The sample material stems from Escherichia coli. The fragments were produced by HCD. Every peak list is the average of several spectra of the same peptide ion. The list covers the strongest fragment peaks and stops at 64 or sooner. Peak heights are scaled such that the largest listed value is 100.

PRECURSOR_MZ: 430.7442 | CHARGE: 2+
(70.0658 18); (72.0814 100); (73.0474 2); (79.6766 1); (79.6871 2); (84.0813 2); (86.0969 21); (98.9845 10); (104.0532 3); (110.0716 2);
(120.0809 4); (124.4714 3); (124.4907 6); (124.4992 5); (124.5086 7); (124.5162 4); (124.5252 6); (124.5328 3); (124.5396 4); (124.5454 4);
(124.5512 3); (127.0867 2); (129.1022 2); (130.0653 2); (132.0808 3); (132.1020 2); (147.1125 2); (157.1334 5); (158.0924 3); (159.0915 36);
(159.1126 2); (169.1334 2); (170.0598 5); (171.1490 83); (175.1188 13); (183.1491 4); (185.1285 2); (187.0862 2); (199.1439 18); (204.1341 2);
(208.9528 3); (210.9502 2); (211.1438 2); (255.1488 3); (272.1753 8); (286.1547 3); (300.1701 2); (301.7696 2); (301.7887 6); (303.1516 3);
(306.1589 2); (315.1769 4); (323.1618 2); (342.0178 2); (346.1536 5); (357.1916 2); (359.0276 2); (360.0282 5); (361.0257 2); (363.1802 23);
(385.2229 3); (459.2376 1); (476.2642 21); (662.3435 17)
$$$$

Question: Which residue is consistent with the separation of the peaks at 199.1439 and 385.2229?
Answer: gap=186.0790; residue=tryptophan (W); residue mass=186.0793

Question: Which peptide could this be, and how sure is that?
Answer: VVWLGMR - 99%

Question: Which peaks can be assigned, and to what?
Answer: {"immonium V": 72.0814, "a2": 171.1490, "immonium W": 159.0915, "y3": 363.1802, "immonium L/I": 86.0969, "y4": 476.2642, "b2": 199.1439, "y5": 662.3435, "y1": 175.1188, "internal-WL-CO": 272.1753, "y3-NH3": 346.1536, "immonium M": 104.0532, "y1-NH3": 158.0924, "internal-VW": 286.1547, "b3": 385.2229, "internal-WL": 300.1701, "internal-WLG": 357.1916, "y5-NH3 2+": 323.1618, "y2": 306.1589, "y4-NH3": 459.2376}

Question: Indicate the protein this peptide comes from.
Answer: RNA 2',3'-cyclic phosphodiesterase (thpR, P37025), residues 87 to 93.